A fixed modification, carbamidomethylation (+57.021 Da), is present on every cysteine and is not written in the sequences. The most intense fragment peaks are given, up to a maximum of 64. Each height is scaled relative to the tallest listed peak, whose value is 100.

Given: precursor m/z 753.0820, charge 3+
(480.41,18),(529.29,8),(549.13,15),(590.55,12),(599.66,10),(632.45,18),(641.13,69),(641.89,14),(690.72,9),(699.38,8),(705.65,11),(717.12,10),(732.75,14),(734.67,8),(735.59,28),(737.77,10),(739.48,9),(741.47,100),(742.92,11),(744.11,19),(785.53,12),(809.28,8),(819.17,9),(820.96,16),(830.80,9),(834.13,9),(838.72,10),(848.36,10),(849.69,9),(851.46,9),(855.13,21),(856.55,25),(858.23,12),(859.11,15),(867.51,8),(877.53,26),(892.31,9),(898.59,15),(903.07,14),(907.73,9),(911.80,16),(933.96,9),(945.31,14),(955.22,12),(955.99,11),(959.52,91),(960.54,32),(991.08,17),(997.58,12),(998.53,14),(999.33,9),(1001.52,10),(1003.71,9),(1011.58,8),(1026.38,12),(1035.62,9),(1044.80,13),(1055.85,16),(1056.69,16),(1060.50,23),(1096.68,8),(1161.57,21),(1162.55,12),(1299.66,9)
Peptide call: GIGNGFPLAAVVTTPEIALSMAK (confidence 90%)
Calculated mass: 2256.2188 Da
Share of listed intensity explained: 35%
Bond coverage: 7 of 22
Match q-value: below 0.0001
Observed mass: 2256.224 Da
Order not shown by the fragments: G1-F6, P7-V11, P15-A18, L19-S20, M21-K23
Ions assigned: 959.52 [y(9)]; 641.13 [b(14)-H2O^2+]; 960.54 [y(9) isotope]; 856.55 [y(17)^2+]; 1060.50 [y(10)]; 855.13 [b(18)^2+]; 1161.57 [y(11)]; 480.41 [y(9)^2+]; 549.13 [y(5) or b(12)^2+]; 997.58 [b(11)]; 955.22 [b(20)^2+]; 1162.55 [y(11) isotope]; 1011.58 [b(21)-H2O^2+]; 809.28 [b(9)-H2O]

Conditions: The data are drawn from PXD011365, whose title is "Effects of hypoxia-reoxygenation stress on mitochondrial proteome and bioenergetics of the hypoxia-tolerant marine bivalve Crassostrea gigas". The sample was taken from Magallana gigas. Enzymatic digestion was performed using trypsin. Expect fragment mass errors of up to 0.5 m/z.